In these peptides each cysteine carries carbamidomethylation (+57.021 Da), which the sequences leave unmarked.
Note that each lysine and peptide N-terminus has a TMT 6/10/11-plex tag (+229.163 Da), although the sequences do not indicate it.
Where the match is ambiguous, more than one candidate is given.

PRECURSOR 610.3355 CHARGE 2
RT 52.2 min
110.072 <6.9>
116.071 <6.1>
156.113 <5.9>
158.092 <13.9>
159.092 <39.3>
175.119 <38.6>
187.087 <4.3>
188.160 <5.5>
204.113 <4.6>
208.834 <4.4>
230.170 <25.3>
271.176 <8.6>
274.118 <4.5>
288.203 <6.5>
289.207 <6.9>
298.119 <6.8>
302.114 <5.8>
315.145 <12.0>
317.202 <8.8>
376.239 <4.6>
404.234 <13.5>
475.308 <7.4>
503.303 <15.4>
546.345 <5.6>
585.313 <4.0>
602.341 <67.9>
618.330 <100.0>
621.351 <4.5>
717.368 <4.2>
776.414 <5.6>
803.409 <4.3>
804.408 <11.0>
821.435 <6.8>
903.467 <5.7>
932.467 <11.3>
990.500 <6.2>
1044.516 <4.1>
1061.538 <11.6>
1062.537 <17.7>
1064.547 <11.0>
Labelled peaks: 158.092 [y1-NH3+], 159.092 [imm W], 175.119 [y1+], 230.170 [intact tag], 271.176 [y2-NH3+], 274.118 [int DW-CO], 288.203 [y2+], 289.207 [a1+], 302.114 [int DW], 315.145 [int WQ], 317.202 [b1+], 376.239 [a2+], 404.234 [b2+], 475.308 [a3+], 503.303 [b3+], 585.313 [y4-NH3+], 602.341 [y4+], 618.330 [b4+], 717.368 [y5+], 776.414 [a5+], 804.408 [b5+], 903.467 [y7+], 932.467 [b6+]
Putative peptide: SSVDWQIR
Match probability: 99%
Modifications: only the fixed ones | Chemical formula: C51[13C]4H87N14[15N]O16 | Monoisotopic mass: 1218.6560 Da | Precursor mass error: +0.4 ppm | From protein: Argininosuccinate lyase (ASL, P04424) | Location: 446-453 | Taxon: Homo sapiens | Measured neutral mass: 1218.656 Da

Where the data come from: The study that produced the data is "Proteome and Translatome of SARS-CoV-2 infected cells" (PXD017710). Organism of origin: Homo sapiens. Enzymatic digestion was performed using trypsin. Peptides were fragmented with HCD and the spectra were recorded on Q Exactive HF.